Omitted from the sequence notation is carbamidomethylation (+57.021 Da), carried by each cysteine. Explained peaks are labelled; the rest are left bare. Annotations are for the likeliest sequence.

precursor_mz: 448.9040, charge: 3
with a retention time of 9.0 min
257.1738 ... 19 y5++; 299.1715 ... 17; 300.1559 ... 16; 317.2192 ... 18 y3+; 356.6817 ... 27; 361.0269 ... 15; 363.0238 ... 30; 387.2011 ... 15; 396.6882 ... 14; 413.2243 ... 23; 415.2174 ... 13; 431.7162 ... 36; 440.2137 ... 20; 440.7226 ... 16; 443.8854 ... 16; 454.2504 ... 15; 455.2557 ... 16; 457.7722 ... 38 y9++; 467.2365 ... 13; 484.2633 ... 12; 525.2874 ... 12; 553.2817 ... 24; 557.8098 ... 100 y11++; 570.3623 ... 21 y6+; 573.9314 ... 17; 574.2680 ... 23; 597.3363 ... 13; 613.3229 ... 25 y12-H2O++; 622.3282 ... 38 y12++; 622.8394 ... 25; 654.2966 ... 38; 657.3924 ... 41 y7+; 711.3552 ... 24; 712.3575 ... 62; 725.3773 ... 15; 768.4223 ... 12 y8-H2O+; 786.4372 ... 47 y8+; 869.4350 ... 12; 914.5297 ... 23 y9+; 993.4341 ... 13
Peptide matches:
  TEAEKESGPVAVK [0.99]
Matched intensity: 39%; Bonds covered: 8 of 12; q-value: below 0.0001; Taxon: Myxococcus xanthus; Observed mass: 1343.690 Da
Likely interfering peptide: ALDAAHAAR [z=2] - b3+ = 300.1559 | y4+ = 454.2504 | y5+ = 525.2874 | y7+ = 711.3552

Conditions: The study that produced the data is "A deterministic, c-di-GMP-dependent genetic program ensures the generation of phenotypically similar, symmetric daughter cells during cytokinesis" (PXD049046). The sample was prepared from Myxococcus xanthus. The sample: material: cells; treatment: biotin 100 µM and cephalexin 35 µg/ml; time: 4 h; medium: 1% CTT liquid medium; extract: streptavidin enrichment of biotinylated proteins, on-bead tryptic digest. The digest was prepared with trypsin. Acquisition: HCD on Orbitrap Exploris 480.